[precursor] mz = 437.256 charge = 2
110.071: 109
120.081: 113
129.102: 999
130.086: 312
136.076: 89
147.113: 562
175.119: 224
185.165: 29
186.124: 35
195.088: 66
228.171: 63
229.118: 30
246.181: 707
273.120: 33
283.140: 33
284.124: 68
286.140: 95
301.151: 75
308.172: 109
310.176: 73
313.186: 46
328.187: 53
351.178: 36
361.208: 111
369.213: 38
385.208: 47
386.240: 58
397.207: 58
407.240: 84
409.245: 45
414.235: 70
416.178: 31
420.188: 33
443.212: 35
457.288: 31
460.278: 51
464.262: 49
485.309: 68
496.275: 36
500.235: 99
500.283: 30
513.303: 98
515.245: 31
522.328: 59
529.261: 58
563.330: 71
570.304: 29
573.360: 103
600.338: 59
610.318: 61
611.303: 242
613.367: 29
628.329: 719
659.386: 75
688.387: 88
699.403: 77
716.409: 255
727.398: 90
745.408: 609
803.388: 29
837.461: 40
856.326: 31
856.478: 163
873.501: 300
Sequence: KGDLVDVK
ID confidence: very high
Elemental formula: C38H68N10O13
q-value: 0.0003
Neutral mass: 872.497 Da
Residues the ladder does not order: none
Peaks accounted for: y1-H2O = 129.102; b6 = 628.329; y2 = 246.181; y7 = 745.408; y1 = 147.113; y1-NH3 = 130.086; prec = 873.501; b6-NH3 = 611.303; y3 = 361.208; y5 = 573.360; b5 = 513.303; GDL internal = 286.140; b7 = 727.398; y6 = 688.387; a7 = 699.403; b3 = 301.151; b4 = 414.235; b3-NH3 = 284.124; a5 = 485.309; y2-H2O = 228.171; b6-H2O = 610.318; a6 = 600.338; a4 = 386.240; b4-NH3 = 397.207; DLV internal = 328.187; y4 = 460.278; GDLV internal = 385.208; b5-NH3 = 496.275; b2 = 186.124; DLVD internal = 443.212; b3-H2O = 283.140; DL internal = 229.118

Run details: Protease used: trypsin. What were the spectra measured on? Orbitrap Exploris 480.